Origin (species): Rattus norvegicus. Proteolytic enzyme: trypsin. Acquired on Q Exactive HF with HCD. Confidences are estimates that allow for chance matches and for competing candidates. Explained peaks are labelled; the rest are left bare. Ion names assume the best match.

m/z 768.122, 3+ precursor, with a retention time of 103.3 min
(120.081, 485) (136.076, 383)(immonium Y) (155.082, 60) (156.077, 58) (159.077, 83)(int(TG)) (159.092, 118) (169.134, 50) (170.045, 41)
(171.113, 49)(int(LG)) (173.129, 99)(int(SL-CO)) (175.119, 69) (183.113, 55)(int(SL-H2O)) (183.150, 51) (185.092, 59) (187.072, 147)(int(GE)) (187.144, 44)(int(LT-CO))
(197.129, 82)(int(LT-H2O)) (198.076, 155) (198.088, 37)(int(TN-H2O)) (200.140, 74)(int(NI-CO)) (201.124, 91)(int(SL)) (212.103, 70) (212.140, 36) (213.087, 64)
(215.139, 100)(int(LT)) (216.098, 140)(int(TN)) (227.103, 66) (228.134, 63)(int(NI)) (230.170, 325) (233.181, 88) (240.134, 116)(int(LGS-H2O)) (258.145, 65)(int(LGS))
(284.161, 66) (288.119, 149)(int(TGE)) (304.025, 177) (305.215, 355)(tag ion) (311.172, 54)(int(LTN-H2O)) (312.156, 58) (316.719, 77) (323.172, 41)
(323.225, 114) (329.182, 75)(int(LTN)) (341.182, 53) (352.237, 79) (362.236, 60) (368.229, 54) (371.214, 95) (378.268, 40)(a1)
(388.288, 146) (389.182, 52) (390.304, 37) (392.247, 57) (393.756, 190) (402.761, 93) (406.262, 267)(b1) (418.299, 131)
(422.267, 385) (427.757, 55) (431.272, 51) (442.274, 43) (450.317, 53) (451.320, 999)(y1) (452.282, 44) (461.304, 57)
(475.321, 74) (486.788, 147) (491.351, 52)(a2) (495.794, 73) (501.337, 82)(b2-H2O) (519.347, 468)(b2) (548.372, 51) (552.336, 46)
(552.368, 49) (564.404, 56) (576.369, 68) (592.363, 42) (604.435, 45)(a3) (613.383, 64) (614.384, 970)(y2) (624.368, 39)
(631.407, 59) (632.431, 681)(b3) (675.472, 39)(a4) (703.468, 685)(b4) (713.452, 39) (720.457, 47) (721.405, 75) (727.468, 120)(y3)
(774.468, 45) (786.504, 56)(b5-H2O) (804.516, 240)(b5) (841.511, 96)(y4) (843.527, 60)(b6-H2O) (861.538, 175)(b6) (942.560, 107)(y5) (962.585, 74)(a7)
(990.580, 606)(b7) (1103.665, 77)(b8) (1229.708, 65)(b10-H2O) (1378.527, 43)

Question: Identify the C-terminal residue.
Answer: K, that is, lysine.

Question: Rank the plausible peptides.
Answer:
1) [TMTpro]-TILATGELGSLTNIYK[TMTpro] [very strong, 99%]